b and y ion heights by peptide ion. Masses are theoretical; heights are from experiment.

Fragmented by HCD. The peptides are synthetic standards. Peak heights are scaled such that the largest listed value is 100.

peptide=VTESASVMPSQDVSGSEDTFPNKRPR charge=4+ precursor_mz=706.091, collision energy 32
```
m/z: 175.119; Int: 6 y1
m/z: 201.123; Int: 11 b2
m/z: 272.172; Int: 7 y2
m/z: 384.235; Int: 4 y6^2+
m/z: 417.198; Int: 2 b4
m/z: 457.770; Int: 2 y7^2+
m/z: 488.235; Int: 4 b5
m/z: 508.293; Int: 19 y8^2+
m/z: 565.807; Int: 9 y9^2+
m/z: 575.267; Int: 6 b6
m/z: 630.328; Int: 6 y10^2+
m/z: 672.996; Int: 31 y18^3+
m/z: 673.844; Int: 7 y11^2+
m/z: 674.336; Int: 9 b7
m/z: 702.355; Int: 33 y12^2+
m/z: 716.676; Int: 7 y19^3+
m/z: 745.871; Int: 100 y13^2+
m/z: 767.464; Int: 6 y6
m/z: 795.405; Int: 31 y14^2+
m/z: 805.376; Int: 6 b8
m/z: 831.399; Int: 4 y23^3+
m/z: 852.919; Int: 48 y15^2+
m/z: 916.948; Int: 20 y16^2+
m/z: 960.464; Int: 26 y17^2+
m/z: 1008.990; Int: 63 y18^2+
m/z: 1074.511; Int: 9 y19^2+
```

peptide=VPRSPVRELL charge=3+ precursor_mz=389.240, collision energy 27
```
m/z: 132.102; Int: 3 y1
m/z: 461.267; Int: 8 b8^2+
m/z: 485.296; Int: 2 y8^2+
m/z: 517.809; Int: 10 b9^2+
m/z: 530.330; Int: 2 y4
m/z: 533.822; Int: 100 y9^2+
```

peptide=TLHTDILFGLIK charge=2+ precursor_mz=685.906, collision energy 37
```
m/z: 147.113; Int: 100 y1
m/z: 215.139; Int: 7 b2
m/z: 260.197; Int: 71 y2
m/z: 352.198; Int: 84 b3
m/z: 373.281; Int: 16 y3
m/z: 430.302; Int: 48 y4
m/z: 453.246; Int: 14 b4
m/z: 471.258; Int: 1 b8^2+
m/z: 568.273; Int: 45 b5
m/z: 577.371; Int: 42 y5
m/z: 578.840; Int: 34 y10^2+
m/z: 681.357; Int: 43 b6
m/z: 690.455; Int: 23 y6
m/z: 794.441; Int: 27 b7
m/z: 803.539; Int: 19 y7
m/z: 918.566; Int: 32 y8
m/z: 941.509; Int: 8 b8
m/z: 998.531; Int: 33 b9
m/z: 1019.614; Int: 54 y9
m/z: 1111.615; Int: 5 b10
m/z: 1156.672; Int: 13 y10
```

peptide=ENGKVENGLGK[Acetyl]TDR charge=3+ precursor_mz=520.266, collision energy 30
```
m/z: 175.119; Int: 8 y1
m/z: 244.093; Int: 2 b2
m/z: 281.153; Int: 5 y4^2+
m/z: 290.146; Int: 4 y2
m/z: 309.664; Int: 11 y5^2+
m/z: 366.206; Int: 7 y6^2+
m/z: 391.194; Int: 34 y3
m/z: 528.278; Int: 3 b5
m/z: 561.299; Int: 17 y4
m/z: 618.321; Int: 100 y5
m/z: 657.320; Int: 1 b6
m/z: 658.352; Int: 4 y12^2+
m/z: 731.405; Int: 8 y6
m/z: 788.426; Int: 7 y7
m/z: 828.385; Int: 5 b8
m/z: 998.490; Int: 5 b10
```

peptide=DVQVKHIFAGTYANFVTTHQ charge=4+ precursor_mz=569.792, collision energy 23
```
m/z: 147.076; Int: 21 y1
m/z: 215.103; Int: 4 b2
m/z: 243.619; Int: 4 y4^2+
m/z: 284.135; Int: 10 y2
m/z: 293.153; Int: 8 y5^2+
m/z: 343.161; Int: 7 b3
m/z: 366.687; Int: 7 y6^2+
m/z: 385.183; Int: 11 y3
m/z: 423.709; Int: 6 y7^2+
m/z: 442.230; Int: 3 b4
m/z: 477.586; Int: 10 b13^3+
m/z: 486.231; Int: 100 y4
m/z: 515.600; Int: 6 b14^3+
m/z: 548.301; Int: 3 b10^2+
m/z: 564.623; Int: 11 b15^3+
m/z: 585.299; Int: 54 y5
m/z: 598.825; Int: 11 b11^2+
m/z: 631.328; Int: 4 b17^3+
m/z: 680.356; Int: 30 b12^2+
m/z: 707.383; Int: 8 b6
m/z: 710.697; Int: 3 b19^3+
m/z: 715.875; Int: 30 b13^2+
m/z: 732.367; Int: 14 y6
m/z: 772.896; Int: 92 b14^2+
m/z: 846.410; Int: 35 y7
```

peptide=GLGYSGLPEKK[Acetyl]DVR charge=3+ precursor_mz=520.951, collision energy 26
```
m/z: 171.113; Int: 10 b2
m/z: 228.134; Int: 3 b3
m/z: 274.187; Int: 13 y2
m/z: 457.259; Int: 9 y7^2+
m/z: 478.230; Int: 2 b5
m/z: 513.801; Int: 1 y8^2+
m/z: 542.311; Int: 6 y9^2+
m/z: 585.828; Int: 24 y10^2+
m/z: 667.359; Int: 10 y11^2+
m/z: 687.415; Int: 1 y5
m/z: 695.870; Int: 100 y12^2+
m/z: 913.510; Int: 10 y7
```